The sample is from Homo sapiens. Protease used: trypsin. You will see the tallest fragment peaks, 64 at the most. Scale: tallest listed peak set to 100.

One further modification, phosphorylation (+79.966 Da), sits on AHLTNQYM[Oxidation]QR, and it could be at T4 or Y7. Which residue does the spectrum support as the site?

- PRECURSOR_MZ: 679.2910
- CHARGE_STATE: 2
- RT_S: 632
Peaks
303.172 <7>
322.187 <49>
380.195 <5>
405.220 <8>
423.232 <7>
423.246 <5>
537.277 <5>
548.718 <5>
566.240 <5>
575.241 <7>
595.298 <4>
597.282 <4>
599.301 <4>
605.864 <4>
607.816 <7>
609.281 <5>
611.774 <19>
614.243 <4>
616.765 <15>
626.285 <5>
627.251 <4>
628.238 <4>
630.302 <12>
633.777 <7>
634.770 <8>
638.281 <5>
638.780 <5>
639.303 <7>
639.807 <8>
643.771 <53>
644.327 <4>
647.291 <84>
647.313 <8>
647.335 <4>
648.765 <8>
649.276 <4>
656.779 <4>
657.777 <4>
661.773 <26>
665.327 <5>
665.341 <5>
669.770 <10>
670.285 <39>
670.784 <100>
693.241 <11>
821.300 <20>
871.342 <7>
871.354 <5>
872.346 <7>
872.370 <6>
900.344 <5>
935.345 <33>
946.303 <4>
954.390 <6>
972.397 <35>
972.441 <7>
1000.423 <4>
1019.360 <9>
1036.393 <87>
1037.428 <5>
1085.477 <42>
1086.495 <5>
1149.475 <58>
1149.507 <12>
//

The site turns out to be Y7: AHLTNQY[Phospho]M[Oxidation]QR. y4 at 693.241, y5 at 821.300 and y6 at 935.345: consistent with Y7, not with T4.

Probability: 0.99
Peak identities: 670.784 is p-NH3^2+, 1036.393 is y7, 647.291 is p-CH4SO^2+, 1149.475 is y8, 643.771 is y9^2+, 322.187 is b3, 1085.477 is y8-CH4SO, 670.285 is p-H2O^2+, 972.397 is y7-CH4SO, 935.345 is y6, 821.300 is y5, 611.774 is y9-CH4SO^2+, 630.302 is p-H3PO4^2+, 693.241 is y4, 1019.360 is y7-NH3, 405.220 is b4-H2O, 634.770 is y9-H2O^2+, 303.172 is y2, 575.241 is y8^2+, 872.346 is y6-CH4SO 13C, 871.342 is y6-CH4SO, 423.232 is b4, 665.341 is b6, 537.277 is b5, 566.240 is y8-H2O^2+